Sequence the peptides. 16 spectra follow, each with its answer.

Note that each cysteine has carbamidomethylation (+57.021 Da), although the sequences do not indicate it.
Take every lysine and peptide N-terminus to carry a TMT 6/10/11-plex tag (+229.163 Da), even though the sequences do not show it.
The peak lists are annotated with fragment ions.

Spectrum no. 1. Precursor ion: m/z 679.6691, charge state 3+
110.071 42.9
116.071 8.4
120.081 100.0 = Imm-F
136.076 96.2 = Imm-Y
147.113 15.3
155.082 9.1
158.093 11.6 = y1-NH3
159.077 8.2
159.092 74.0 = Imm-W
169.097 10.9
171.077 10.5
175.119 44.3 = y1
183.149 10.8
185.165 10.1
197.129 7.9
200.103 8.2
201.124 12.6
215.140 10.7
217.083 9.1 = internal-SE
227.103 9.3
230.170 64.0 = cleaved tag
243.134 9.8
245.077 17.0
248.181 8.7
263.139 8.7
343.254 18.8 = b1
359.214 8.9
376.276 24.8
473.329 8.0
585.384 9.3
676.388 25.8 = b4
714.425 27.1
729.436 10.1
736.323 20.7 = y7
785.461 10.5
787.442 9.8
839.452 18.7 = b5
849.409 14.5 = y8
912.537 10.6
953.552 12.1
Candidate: IFGEYWYLGNSESSR
Confidence in the match: probable

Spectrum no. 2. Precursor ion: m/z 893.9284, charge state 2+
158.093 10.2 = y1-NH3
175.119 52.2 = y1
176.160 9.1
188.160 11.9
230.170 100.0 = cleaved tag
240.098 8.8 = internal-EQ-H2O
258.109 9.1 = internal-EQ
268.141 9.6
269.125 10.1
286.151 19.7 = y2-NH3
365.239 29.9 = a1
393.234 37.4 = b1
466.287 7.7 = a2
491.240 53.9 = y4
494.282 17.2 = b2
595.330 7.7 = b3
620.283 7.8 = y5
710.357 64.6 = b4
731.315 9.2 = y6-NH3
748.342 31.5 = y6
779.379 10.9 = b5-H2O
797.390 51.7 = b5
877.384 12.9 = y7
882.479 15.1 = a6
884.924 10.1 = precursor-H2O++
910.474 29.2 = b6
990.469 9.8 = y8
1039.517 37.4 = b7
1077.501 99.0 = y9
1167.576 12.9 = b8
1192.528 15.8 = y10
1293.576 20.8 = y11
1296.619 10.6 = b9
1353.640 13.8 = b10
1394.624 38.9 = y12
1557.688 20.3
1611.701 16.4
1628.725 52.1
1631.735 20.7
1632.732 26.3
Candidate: YTTDSIEQEGMQR
Confidence in the match: confident

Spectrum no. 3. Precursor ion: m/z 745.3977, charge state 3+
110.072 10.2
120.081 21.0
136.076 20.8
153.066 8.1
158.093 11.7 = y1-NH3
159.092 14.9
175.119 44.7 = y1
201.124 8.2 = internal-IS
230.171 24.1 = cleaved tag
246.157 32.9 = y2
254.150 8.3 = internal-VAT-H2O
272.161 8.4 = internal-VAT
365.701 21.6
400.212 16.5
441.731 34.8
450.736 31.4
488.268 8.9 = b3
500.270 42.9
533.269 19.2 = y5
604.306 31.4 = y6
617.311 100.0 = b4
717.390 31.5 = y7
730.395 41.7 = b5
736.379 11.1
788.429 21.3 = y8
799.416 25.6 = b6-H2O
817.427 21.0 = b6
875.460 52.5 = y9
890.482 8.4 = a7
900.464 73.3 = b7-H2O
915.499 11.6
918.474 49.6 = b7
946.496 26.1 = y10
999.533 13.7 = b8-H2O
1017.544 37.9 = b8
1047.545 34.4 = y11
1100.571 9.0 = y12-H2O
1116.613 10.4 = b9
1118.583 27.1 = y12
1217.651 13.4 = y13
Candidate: NSGEISTVVATASALASAEAR
Confidence in the match: confident

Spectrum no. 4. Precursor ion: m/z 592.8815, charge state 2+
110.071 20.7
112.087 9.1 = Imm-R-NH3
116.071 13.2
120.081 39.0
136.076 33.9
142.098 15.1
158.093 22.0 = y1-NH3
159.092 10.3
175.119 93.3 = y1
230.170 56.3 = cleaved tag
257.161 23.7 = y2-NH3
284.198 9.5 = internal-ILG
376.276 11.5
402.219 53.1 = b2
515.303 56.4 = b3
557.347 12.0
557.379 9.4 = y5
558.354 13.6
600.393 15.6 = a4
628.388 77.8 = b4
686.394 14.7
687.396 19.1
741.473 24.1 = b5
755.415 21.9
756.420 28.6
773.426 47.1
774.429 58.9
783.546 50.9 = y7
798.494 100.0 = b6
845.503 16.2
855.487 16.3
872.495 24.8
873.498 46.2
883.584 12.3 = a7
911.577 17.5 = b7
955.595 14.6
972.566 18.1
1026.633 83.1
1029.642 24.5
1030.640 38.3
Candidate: GDLILGIVR
Confidence in the match: confident

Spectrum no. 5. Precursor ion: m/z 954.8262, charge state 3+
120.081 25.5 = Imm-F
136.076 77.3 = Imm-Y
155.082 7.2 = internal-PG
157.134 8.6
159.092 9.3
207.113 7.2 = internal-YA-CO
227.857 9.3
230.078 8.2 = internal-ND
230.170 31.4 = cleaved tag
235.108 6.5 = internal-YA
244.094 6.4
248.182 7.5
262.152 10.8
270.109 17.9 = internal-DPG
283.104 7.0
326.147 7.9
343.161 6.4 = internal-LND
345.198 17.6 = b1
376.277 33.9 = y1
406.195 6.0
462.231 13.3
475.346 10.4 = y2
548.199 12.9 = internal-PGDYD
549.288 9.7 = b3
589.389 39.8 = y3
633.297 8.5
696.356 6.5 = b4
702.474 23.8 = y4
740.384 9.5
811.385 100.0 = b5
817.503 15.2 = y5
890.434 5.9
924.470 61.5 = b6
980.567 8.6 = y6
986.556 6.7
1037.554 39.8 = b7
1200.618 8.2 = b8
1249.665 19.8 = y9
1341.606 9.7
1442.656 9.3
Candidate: DGFFDILYALNDPGDYDINVK
Confidence in the match: confident

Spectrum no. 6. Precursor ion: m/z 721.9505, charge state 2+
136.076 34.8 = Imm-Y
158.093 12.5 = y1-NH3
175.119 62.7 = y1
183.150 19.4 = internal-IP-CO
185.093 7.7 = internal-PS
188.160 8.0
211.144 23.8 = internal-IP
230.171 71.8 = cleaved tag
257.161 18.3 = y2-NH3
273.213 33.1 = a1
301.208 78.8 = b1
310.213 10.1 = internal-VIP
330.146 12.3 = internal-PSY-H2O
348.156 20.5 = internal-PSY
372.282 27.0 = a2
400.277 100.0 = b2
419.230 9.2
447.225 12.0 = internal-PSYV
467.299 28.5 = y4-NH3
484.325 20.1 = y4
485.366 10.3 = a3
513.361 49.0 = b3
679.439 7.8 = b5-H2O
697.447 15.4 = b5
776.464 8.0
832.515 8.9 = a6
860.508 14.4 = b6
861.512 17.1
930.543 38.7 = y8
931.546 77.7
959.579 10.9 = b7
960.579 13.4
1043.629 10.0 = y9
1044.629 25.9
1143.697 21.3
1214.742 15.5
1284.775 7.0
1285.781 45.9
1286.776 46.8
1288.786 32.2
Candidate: AVIPSYVPLVR
Confidence in the match: confident

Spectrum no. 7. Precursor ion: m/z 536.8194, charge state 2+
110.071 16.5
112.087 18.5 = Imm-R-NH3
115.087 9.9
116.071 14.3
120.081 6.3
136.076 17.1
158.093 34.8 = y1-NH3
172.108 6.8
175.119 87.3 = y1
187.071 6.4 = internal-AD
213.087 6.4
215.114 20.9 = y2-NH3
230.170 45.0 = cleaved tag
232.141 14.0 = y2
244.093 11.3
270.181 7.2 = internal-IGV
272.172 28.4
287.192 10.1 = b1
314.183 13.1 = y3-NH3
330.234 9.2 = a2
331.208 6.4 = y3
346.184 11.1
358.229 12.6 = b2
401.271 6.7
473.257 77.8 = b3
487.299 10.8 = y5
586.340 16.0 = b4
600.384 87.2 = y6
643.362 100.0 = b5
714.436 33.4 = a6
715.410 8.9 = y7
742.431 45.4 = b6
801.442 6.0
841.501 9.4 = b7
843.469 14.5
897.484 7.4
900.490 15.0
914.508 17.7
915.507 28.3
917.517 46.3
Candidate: GADIGVVGR
Confidence in the match: confident

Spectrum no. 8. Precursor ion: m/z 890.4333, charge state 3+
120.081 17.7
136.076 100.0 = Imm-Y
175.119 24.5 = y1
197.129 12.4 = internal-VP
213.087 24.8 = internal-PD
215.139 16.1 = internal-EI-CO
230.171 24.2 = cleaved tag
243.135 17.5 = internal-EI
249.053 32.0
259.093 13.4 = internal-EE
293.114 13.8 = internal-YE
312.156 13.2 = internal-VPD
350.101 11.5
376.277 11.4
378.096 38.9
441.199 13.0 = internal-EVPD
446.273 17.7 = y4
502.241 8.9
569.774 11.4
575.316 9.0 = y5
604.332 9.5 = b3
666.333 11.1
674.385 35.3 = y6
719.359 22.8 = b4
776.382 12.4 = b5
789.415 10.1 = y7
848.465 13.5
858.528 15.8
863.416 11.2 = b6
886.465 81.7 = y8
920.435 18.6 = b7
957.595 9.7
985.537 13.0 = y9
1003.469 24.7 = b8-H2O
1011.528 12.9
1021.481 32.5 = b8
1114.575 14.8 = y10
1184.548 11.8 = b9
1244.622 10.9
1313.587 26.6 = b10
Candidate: WSTDGSGTYEIEEVPDVELGTR
Confidence in the match: confident

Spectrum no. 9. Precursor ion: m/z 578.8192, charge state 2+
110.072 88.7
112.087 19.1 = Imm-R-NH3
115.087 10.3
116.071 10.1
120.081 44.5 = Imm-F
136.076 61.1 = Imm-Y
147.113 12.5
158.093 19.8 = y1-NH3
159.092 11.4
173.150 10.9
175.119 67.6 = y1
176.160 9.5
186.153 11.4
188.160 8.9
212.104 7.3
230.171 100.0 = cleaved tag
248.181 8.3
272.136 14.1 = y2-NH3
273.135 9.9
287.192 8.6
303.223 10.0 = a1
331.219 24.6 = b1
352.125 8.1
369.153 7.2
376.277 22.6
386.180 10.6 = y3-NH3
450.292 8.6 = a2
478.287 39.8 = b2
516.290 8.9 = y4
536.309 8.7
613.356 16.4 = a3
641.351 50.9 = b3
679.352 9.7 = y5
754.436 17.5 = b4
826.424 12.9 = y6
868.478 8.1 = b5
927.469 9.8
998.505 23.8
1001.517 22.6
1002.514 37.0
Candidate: TFYLNNR
Confidence in the match: confident

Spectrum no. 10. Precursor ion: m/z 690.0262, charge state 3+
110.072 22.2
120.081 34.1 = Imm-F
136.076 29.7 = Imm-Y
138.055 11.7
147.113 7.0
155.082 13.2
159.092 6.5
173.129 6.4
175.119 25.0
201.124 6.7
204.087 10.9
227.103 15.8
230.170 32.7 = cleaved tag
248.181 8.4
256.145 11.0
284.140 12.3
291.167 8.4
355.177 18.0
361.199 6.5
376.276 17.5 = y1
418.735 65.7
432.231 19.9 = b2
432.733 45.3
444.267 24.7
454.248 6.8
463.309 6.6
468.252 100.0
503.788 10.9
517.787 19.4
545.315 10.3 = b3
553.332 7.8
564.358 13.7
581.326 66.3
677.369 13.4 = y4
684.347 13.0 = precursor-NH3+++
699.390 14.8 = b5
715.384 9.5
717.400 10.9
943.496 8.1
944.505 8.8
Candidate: SDLPGFYDPGIGEDK
Confidence in the match: probable

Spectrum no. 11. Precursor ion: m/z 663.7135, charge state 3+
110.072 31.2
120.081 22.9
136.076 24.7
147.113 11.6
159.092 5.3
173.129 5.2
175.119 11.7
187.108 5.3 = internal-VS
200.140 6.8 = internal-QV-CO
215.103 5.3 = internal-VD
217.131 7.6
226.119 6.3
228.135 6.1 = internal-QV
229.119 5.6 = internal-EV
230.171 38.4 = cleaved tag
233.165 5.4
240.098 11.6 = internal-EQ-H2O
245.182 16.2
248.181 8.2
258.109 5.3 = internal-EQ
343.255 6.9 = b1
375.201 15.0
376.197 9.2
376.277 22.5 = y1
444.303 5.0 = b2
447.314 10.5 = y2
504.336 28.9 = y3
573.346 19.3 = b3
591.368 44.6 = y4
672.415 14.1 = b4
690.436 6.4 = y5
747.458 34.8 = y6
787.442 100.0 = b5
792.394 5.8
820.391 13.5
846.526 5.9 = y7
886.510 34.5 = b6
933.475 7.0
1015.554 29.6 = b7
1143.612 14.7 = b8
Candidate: LTEVDVEQVGVSGAK
Confidence in the match: confident

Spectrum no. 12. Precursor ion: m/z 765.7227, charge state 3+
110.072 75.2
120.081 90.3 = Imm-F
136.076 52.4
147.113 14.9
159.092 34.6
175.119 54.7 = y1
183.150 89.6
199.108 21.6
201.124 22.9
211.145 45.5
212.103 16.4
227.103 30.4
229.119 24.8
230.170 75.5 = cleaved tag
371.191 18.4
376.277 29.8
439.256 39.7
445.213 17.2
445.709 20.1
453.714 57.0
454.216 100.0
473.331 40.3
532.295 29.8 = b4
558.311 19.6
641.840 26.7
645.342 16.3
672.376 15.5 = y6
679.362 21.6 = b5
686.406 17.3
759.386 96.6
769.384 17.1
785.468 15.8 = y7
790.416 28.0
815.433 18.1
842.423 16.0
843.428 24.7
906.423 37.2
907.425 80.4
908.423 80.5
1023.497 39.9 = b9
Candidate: GTSGFTGADLENMINQAALR
Confidence in the match: probable

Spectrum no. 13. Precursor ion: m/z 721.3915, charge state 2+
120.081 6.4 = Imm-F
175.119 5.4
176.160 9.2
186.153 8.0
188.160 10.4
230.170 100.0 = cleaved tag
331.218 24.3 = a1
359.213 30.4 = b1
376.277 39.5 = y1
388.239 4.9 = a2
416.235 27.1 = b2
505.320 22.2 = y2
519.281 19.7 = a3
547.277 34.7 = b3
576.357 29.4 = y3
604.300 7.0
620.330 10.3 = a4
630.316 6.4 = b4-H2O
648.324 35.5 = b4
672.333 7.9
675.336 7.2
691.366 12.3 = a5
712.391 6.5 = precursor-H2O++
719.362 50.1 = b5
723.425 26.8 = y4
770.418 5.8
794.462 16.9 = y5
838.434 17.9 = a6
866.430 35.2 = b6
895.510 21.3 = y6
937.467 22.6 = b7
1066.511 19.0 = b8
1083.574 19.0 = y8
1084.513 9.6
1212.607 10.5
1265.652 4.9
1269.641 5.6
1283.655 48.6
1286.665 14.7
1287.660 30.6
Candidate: EGMTAFAEK
Confidence in the match: confident

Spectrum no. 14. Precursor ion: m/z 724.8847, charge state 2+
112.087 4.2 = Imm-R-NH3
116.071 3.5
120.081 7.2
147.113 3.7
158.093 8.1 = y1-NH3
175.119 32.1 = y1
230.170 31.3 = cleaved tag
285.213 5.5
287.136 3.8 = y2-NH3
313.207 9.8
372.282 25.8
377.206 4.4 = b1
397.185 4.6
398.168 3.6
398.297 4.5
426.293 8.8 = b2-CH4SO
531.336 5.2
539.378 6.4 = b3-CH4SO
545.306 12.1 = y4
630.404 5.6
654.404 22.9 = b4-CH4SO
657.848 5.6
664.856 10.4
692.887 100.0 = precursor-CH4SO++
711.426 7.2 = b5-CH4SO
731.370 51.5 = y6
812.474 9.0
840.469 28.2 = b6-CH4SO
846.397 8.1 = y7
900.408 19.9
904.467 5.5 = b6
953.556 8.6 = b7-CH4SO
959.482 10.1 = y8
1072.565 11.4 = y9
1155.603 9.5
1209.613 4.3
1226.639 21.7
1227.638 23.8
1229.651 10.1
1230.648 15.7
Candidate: M(ox)ILDGEIQER
Confidence in the match: confident

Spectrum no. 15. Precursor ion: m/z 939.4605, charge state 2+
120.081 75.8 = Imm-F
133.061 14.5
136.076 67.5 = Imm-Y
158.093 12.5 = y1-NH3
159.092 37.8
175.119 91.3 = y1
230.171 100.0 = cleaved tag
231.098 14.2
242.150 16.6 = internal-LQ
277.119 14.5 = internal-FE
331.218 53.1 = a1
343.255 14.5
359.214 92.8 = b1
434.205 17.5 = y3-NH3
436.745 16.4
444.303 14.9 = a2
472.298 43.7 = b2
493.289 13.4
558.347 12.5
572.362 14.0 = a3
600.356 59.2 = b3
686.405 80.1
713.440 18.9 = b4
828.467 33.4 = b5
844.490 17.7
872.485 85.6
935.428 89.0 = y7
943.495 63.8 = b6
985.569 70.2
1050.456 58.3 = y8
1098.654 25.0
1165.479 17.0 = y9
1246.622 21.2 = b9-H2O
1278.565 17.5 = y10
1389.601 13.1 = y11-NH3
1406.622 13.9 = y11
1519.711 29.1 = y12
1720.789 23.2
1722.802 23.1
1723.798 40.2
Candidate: ELQLDDFSSYFER
Confidence in the match: confident

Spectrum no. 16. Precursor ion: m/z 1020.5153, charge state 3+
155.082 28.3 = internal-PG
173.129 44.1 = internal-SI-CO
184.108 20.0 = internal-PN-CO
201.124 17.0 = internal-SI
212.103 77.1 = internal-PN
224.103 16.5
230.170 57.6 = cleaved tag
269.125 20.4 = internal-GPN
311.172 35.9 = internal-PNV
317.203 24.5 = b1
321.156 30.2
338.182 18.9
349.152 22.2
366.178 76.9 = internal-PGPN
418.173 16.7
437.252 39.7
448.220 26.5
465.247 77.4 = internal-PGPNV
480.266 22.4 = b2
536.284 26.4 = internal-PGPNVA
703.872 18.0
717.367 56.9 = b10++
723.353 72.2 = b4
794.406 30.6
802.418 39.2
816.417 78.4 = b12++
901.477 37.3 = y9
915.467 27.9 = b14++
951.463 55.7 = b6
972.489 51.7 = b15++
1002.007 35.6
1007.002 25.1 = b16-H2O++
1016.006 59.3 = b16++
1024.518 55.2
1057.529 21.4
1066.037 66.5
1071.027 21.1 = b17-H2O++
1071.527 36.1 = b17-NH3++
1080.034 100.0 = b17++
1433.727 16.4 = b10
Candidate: SYQDIDRPTQPTPTNSQPGPNVASIF
Confidence in the match: probable

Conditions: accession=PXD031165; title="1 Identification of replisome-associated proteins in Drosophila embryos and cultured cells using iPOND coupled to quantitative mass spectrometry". The sample is from Drosophila melanogaster. The digestion used trypsin. Ion dissociation was performed by HCD.